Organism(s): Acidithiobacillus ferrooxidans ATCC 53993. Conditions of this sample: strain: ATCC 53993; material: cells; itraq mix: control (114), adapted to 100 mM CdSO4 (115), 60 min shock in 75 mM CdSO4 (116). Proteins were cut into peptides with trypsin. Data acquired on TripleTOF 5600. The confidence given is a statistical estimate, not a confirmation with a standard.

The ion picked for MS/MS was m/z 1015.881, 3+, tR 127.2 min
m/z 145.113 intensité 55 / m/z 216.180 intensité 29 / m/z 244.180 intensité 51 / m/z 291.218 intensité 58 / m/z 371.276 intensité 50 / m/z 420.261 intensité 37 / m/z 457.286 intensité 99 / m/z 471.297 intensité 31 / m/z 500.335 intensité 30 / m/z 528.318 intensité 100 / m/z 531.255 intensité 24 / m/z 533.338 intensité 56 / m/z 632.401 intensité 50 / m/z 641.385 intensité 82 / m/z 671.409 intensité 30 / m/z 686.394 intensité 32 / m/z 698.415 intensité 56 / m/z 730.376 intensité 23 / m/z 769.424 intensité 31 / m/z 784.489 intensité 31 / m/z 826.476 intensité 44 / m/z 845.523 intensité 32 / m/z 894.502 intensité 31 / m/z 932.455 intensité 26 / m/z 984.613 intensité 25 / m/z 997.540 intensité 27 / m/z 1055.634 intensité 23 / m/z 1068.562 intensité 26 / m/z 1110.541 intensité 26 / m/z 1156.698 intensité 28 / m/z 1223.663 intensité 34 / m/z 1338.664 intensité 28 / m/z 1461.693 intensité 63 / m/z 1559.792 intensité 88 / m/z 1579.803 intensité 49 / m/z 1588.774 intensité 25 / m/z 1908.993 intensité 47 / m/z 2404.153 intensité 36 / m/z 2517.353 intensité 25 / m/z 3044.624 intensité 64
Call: [iTRAQ4plex]-VVNALGQPVDGK[iTRAQ4plex]GAIDAEEFDVLEK[iTRAQ4plex] - 0.99
PTMs: an iTRAQ 4-plex tag on the N-terminus, an iTRAQ 4-plex tag on K12 and an iTRAQ 4-plex tag on K25 | Chemical formula: C127[13C]9H221N32[15N]3O43 | Intensity explained: 40% | Bonds covered: 12 of 24 | Species: Acidithiobacillus ferrooxidans | Neutral mass: 3044.621 Da | Residues whose order the peaks leave open: V2-N3, L5-Q7, P8-D10, G11-K12, G13-I15, D16-E19, F20-D21
Matched peaks: 291.218 -> y1; 420.261 -> y2; 533.338 -> y3; 632.401 -> y4; 894.502 -> y6; 1338.664 -> y10; 1579.803 -> y13; 1908.993 -> y15; 244.180 -> b1; 457.286 -> b3; 528.318 -> b4; 826.476 -> b7; 216.180 -> a1